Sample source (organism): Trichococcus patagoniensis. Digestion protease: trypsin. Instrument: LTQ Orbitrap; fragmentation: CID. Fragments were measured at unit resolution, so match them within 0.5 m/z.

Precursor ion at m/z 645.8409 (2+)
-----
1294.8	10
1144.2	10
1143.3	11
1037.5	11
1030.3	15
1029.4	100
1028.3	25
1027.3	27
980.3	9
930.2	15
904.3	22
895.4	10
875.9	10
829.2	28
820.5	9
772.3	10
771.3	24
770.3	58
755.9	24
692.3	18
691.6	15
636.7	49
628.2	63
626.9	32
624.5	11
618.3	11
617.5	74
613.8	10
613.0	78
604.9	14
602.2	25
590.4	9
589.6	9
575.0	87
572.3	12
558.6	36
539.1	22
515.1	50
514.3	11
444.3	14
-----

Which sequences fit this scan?
GVGM[Oxidation]TGEAAAGLIK (high, 99%)

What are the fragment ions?
539.1 [y11++], 572.3 [y6], 617.5 [y13++], 636.7 [precursor-H2O++], 829.2 [y9], 930.2 [y10]

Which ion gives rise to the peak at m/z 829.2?
At m/z 829.2: y9, corresponding to the last 9 residues (GEAAAGLIK), charge 1+.

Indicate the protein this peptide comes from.
V/A-type H+-transporting ATPase subunit K (C8U37_101250, A0A2T5IRF5), residues 38 to 51.